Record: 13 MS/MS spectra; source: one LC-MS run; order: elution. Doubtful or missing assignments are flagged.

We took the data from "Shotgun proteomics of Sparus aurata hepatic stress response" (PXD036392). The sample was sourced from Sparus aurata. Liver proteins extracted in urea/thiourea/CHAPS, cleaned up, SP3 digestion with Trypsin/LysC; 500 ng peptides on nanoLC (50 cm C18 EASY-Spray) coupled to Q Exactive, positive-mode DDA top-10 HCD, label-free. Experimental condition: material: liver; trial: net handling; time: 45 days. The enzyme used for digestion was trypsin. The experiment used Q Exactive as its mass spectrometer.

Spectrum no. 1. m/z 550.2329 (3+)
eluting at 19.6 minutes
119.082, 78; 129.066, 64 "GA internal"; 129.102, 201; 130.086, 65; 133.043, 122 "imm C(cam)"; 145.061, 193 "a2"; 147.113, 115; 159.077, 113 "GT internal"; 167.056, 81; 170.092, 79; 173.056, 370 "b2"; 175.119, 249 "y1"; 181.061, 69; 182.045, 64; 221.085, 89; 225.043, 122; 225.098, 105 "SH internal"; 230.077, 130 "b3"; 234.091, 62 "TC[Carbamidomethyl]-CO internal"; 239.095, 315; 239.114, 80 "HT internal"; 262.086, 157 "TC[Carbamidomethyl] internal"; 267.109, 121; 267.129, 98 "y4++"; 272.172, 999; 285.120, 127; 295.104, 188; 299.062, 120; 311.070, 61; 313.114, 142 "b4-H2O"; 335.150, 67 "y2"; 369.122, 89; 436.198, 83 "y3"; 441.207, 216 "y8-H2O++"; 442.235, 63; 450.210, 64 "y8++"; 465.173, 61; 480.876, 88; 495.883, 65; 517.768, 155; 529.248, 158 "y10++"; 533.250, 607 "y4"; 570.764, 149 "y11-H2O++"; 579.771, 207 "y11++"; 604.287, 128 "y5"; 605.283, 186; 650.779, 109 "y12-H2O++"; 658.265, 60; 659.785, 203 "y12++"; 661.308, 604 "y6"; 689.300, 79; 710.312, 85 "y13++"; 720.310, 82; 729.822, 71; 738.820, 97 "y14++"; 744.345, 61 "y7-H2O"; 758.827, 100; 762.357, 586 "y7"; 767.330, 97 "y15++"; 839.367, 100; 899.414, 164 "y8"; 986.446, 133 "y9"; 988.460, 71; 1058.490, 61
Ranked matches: {"N[Deamidated]GGTC[Carbamidomethyl]TASHTGAPTC[Carbamidomethyl]R": "probable, 90%"}

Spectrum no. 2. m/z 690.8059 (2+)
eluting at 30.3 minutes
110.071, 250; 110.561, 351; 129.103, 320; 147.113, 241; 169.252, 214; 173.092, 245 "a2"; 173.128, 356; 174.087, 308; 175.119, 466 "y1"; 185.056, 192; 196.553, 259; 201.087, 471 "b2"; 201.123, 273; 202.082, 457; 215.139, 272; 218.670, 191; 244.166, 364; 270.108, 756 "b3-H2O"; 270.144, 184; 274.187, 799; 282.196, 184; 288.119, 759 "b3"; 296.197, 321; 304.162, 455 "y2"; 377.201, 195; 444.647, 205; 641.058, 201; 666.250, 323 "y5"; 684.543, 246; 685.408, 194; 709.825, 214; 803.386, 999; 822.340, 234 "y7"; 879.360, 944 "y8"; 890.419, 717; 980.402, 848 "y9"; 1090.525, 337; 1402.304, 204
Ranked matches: {"AESITGGVSC[Carbamidomethyl]DER": "secure, 99%"}

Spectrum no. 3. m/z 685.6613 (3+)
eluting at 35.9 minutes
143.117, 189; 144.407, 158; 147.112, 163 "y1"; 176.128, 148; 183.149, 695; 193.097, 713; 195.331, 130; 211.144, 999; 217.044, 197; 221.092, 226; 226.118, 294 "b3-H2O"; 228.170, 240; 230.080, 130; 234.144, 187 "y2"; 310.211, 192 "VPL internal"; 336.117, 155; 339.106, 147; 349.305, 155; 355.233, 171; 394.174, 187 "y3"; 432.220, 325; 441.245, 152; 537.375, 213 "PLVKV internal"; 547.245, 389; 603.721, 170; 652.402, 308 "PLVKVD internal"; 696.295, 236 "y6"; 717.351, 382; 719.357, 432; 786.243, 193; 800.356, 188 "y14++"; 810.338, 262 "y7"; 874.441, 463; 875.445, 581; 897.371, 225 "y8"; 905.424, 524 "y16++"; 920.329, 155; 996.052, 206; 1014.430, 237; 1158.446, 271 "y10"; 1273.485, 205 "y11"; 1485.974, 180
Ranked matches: {"GSVPLVKVDC[Carbamidomethyl]TSNSNTC[Carbamidomethyl]SK as its M+2 isotope": "secure, 99%"}

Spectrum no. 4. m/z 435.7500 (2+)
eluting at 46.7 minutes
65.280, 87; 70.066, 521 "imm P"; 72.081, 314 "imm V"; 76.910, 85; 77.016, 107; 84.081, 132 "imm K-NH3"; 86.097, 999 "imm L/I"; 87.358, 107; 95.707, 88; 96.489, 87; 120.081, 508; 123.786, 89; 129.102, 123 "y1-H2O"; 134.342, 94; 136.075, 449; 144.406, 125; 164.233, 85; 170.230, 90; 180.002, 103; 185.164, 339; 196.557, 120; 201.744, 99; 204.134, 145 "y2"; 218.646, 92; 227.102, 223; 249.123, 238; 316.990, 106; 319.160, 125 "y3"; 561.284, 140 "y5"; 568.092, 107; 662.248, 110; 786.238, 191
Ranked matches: {"PVLELDGK": "uncertain, 45%"}

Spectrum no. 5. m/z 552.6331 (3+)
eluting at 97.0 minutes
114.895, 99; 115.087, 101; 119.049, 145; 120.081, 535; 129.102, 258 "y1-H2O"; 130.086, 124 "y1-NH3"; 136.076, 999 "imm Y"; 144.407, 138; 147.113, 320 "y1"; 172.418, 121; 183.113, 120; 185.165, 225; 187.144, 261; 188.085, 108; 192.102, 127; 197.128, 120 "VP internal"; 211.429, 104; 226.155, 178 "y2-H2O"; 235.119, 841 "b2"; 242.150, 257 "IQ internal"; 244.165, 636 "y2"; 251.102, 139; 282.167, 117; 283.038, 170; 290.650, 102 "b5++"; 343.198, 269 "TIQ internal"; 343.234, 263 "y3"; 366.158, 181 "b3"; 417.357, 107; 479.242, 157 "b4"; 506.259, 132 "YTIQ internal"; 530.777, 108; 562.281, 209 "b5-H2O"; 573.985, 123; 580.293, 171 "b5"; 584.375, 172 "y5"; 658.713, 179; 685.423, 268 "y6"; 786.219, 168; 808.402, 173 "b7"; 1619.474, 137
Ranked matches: {"PHMITLDYTIQVPK": "secure, 99%"}

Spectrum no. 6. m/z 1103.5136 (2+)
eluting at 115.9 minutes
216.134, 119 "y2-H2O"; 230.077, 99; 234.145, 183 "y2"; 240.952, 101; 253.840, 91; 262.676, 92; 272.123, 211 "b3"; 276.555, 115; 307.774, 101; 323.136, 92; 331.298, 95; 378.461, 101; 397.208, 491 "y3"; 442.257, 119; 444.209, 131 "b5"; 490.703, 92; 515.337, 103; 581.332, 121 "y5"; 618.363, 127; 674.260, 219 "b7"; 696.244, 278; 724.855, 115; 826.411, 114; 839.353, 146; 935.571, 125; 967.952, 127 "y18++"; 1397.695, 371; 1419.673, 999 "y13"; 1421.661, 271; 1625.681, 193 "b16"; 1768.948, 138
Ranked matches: {"AAEATDDIPYAIAADDAIYSK + a sodium ion in place of a proton (+21.982 Da) (site open)": "uncertain, 40%"}

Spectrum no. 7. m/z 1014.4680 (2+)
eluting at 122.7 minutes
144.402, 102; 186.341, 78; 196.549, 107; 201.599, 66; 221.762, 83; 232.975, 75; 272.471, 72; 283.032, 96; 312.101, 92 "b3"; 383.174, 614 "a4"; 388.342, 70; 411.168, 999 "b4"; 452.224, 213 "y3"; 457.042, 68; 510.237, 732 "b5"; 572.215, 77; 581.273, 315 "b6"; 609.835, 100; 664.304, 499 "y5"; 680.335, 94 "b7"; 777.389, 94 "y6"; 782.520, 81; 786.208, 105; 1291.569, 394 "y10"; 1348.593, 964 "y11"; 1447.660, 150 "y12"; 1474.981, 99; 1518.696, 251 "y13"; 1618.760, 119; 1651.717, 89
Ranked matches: {"C[Pyro-carbamidomethyl]PAVVAVGPC[Carbamidomethyl]EQLPDYNR": "favoured, 70%"}

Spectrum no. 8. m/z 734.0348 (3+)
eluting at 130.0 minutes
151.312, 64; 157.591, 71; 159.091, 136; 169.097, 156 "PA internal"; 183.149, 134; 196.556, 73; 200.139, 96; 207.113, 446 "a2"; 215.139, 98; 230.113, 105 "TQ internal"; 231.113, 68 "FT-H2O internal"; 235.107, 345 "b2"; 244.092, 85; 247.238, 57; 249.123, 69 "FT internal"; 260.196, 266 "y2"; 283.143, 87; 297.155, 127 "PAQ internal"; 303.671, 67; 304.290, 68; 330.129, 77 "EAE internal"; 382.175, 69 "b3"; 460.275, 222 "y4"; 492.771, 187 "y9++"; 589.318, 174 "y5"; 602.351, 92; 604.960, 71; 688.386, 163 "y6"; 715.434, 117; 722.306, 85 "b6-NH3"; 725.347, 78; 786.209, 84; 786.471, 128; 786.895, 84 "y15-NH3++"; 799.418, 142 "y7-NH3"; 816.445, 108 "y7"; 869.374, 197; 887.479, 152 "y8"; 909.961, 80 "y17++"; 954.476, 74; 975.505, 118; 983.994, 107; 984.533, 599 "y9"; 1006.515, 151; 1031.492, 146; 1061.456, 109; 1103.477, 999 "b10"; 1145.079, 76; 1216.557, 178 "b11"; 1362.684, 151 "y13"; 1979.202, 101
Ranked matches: {"AYFTQQVGADLPAQVEAELK and a sodium ion in place of a proton (+21.982 Da), position not fixed by the fragments": "probable, 90%"}

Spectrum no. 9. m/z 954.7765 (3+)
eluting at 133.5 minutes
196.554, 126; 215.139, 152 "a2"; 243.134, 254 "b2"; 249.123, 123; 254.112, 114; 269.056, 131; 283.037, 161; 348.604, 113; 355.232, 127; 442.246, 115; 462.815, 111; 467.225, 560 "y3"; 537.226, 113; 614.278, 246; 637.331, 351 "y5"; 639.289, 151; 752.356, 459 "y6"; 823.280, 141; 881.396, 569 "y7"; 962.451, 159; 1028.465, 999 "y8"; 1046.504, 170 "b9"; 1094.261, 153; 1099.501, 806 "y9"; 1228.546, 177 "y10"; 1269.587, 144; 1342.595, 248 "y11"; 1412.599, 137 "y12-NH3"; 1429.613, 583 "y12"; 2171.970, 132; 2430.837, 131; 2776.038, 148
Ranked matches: {"ELLC[Carbamidomethyl]TQMGLSP[Oxidation]SVSNEAFEDAVYER as its M+1 isotope": "uncertain, 55%", "ELLC[Carbamidomethyl]TQM[Oxidation]GLSPSVSNEAFEDAVYER as its M+1 isotope": "outside chance, 35%"}
Same sequence; the site is what is uncertain.

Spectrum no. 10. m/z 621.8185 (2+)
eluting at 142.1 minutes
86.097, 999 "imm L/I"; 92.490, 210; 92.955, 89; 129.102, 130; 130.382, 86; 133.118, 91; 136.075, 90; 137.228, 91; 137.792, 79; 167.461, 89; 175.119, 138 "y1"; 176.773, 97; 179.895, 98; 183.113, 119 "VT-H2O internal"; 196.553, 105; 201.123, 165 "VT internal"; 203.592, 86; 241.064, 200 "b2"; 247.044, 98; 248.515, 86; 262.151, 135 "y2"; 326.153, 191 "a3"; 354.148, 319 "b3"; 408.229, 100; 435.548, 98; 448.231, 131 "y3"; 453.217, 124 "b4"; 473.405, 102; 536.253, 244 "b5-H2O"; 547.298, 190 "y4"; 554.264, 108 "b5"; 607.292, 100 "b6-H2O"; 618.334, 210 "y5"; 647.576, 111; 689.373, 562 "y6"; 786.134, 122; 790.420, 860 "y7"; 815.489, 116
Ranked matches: {"C[Pyro-carbamidomethyl]PIVTAAVWSR": "favoured, 75%"}

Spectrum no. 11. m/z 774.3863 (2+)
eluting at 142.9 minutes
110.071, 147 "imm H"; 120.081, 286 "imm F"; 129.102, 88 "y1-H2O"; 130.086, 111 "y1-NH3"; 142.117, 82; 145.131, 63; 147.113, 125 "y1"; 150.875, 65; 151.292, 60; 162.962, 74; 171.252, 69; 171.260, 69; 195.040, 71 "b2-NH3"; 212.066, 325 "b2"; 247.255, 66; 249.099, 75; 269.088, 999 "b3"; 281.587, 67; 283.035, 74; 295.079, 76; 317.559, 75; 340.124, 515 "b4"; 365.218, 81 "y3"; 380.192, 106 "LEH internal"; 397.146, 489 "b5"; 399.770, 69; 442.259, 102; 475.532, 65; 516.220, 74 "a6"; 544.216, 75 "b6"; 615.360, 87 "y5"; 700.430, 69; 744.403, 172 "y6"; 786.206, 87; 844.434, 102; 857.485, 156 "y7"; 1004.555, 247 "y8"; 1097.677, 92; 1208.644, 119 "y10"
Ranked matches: {"N[Ammonia-loss]NGAGFFLEHLAFK": "outside chance, 35%", "NN[Ammonia-loss]GAGFFLEHLAFK": "outside chance, 35%"}
Same sequence; the site is what is uncertain.

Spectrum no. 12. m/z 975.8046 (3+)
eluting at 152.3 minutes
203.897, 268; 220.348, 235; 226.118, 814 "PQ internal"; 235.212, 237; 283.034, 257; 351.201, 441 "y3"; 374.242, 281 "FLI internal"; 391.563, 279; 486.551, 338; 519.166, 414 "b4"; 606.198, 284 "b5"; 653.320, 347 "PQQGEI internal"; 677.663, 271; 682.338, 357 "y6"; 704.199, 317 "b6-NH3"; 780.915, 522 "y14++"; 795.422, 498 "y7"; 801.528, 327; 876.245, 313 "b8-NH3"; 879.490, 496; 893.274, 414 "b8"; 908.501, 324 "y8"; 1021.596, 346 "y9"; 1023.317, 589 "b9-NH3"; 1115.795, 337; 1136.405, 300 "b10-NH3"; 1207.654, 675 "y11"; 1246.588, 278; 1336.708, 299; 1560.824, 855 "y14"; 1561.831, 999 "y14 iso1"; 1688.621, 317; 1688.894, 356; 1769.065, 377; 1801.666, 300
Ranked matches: {"C[Carbamidomethyl]FN[Ammonia-loss]NSDGDFLIVPQQGEILITTEFGK": "outside chance, 20%", "C[Carbamidomethyl]FNN[Ammonia-loss]SDGDFLIVPQQGEILITTEFGK": "outside chance, 20%"}
Same sequence; the site is what is uncertain.

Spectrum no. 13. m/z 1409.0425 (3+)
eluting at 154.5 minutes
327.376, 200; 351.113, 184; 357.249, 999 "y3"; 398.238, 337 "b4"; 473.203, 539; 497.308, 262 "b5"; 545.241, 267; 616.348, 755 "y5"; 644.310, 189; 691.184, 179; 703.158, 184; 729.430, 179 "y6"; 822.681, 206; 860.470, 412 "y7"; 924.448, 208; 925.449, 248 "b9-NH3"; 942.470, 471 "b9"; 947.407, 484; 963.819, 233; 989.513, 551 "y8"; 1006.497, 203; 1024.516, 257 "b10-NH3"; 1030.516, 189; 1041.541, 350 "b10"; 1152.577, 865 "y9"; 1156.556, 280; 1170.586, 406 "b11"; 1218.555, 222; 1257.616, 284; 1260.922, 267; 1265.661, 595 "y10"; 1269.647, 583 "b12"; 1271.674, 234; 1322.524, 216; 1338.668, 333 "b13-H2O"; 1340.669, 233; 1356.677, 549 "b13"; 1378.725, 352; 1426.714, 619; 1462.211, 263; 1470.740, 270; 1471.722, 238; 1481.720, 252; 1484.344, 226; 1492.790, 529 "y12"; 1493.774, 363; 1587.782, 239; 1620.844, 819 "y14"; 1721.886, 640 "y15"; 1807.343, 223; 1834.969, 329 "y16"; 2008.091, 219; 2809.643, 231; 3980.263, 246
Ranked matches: {"GLNLVGC[Carbamidomethyl]DLVEVSP[Oxidation]PYDTTGNTALTGANLLYEMLC[Carbamidomethyl]VLPK as its M+1 isotope": "uncertain, 50%", "GLNLVGC[Carbamidomethyl]DLVEVSPP[Oxidation]YDTTGNTALTGANLLYEMLC[Carbamidomethyl]VLPK as its M+1 isotope": "uncertain, 50%"}
Same sequence; the site is what is uncertain.